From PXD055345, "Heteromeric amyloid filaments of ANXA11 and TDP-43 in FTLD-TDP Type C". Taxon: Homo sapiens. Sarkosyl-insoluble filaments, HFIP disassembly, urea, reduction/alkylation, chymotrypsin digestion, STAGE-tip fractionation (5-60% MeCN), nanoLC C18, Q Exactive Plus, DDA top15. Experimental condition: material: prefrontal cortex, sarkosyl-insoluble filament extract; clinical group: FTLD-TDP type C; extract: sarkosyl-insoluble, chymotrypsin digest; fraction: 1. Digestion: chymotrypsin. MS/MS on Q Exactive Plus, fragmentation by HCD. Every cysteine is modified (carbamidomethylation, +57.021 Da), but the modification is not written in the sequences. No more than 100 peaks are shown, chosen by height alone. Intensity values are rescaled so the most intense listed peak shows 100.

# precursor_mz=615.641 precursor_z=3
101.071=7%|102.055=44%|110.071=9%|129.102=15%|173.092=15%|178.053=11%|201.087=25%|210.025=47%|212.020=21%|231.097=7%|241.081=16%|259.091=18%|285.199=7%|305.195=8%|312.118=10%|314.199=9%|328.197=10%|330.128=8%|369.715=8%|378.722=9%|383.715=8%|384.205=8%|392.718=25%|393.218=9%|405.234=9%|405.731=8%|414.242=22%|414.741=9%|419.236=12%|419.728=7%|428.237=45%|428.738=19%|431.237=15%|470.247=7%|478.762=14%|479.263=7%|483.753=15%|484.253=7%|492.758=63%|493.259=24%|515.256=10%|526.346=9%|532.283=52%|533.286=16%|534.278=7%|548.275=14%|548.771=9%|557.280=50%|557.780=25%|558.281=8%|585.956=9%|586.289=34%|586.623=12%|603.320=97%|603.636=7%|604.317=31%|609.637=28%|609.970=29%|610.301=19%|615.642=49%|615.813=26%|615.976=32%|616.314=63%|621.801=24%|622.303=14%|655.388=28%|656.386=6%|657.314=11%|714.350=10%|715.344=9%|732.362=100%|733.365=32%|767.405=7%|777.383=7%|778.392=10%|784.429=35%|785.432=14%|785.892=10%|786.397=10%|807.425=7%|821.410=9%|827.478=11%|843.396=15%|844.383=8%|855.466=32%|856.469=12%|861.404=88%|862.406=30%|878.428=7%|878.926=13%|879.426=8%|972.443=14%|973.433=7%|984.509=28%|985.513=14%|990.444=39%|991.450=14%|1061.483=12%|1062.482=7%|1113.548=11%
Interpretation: KRQLEEAEEEATRANA
Conf.: confident, 98%
Formula: C74H125N25O30
Monoisotopic mass: 1843.9024 Da
Matched intensity: 81%
Species: Homo sapiens
Precursor neutral mass: 1843.901 Da
Specificity: one end was not made by the enzyme
Identified fragments: 101.071 = immonium Q, 102.055 = immonium E, 173.092 = AT internal, 201.087 = EA internal, 231.097 = EE-28 internal, 241.081 = EE-18 internal, 259.091 = EE internal, 285.199 = b2, 312.118 = EEA-18 internal, 328.197 = b5^2, 330.128 = EEA internal, 383.715 = b6-18^2, 384.205 = b6-17^2, 392.718 = b6^2, 393.218 = b6^2 isotope, 419.728 = b7-17^2, 428.237 = b7^2, 428.738 = b7^2 isotope, 431.237 = y4, 483.753 = b8-18^2, 484.253 = b8-18^2 isotope, 492.758 = b8^2, 493.259 = b8^2 isotope, 515.256 = y5-17, 526.346 = b4, 532.283 = y5, 533.286 = y5 isotope, 548.275 = b9-18^2, 557.280 = b9^2, 557.780 = b9^2 isotope, 558.281 = b9^2 2nd isotope, 586.289 = y6-17, 603.320 = y6, 609.637 = parent-18^3, 609.970 = parent-18^3 isotope, 610.301 = parent-18^3 2nd isotope, 615.642 = parent^3, 615.976 = parent^3 isotope, 616.314 = parent^3 2nd isotope, 621.801 = b10^2, 622.303 = b10^2 isotope, 655.388 = b5, 656.386 = b5 isotope, 657.314 = b11^2, 714.350 = y7-18, 732.362 = y7, 733.365 = y7 isotope, 767.405 = b6-17, 777.383 = b13-17^2, 784.429 = b6, 785.432 = b6 isotope, 785.892 = b13^2, 786.397 = b13^2 isotope, 821.410 = b14^2, 843.396 = y8-18, 844.383 = y8-17, 855.466 = b7, 856.469 = b7 isotope, 861.404 = y8, 862.406 = y8 isotope, 878.428 = b15^2, 878.926 = b15^2 isotope, 879.426 = b15^2 2nd isotope, 972.443 = y9-18, 984.509 = b8, 985.513 = b8 isotope, 990.444 = y9, 991.450 = y9 isotope, 1061.483 = y10, 1062.482 = y10 isotope, 1113.548 = b9